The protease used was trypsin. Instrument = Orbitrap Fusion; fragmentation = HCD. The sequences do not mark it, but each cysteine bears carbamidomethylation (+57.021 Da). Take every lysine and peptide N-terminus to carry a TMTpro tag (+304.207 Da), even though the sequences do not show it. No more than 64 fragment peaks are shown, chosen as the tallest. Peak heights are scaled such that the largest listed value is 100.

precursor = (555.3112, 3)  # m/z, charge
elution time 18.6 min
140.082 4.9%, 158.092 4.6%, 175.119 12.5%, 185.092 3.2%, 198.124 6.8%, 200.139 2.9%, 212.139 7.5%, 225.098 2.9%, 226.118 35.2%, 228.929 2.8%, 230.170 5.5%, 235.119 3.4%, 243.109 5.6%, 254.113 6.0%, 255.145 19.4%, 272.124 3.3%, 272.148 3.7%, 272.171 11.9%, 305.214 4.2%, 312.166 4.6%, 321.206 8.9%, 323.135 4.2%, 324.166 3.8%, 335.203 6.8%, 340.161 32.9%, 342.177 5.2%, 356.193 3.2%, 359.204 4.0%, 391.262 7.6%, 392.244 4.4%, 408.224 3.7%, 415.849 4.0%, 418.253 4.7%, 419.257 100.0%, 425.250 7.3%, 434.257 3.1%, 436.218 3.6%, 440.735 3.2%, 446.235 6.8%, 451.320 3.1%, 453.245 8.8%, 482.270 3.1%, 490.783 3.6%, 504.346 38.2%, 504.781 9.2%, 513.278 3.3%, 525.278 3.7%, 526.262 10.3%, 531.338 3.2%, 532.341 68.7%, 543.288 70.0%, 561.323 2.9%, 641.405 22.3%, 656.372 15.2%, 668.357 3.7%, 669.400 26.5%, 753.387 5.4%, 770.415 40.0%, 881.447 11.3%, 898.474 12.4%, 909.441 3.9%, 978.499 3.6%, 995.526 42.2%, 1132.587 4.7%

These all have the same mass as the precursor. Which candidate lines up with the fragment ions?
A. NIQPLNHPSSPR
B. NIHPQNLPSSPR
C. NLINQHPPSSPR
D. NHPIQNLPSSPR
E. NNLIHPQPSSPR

The peptide is NIHPQNLPSSPR (B).

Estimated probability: 99%
Assigned peaks: 175.12 -> y1; 272.17 -> y2; 359.20 -> y3; 446.24 -> y4; 543.29 -> y5; 272.15 -> y5²⁺; 656.37 -> y6; 770.42 -> y7; 898.47 -> y8; 995.53 -> y9; 1132.59 -> y10; 419.26 -> b1; 532.34 -> b2; 669.40 -> b3; 335.20 -> b3²⁺; 504.78 -> b6²⁺; 561.32 -> b7²⁺; 158.09 -> y1-NH3; 255.15 -> y2-NH3; 342.18 -> y3-NH3; 525.28 -> y5-H2O; 526.26 -> y5-NH3; 753.39 -> y7-NH3; 881.45 -> y8-NH3; 440.74 -> y8-H2O²⁺; 978.50 -> y9-NH3; 391.26 -> a1; 504.35 -> a2; 641.41 -> a3; 185.09 -> internal PS; 198.12 -> internal PQ-CO; 226.12 -> internal PQ; 235.12 -> internal HP; 243.11 -> internal QN; 254.11 -> internal PSS-H2O; 272.12 -> internal PSS; 340.16 -> internal PQN; 356.19 -> internal QNL; 453.25 -> internal PQNL; 305.21 -> tag ion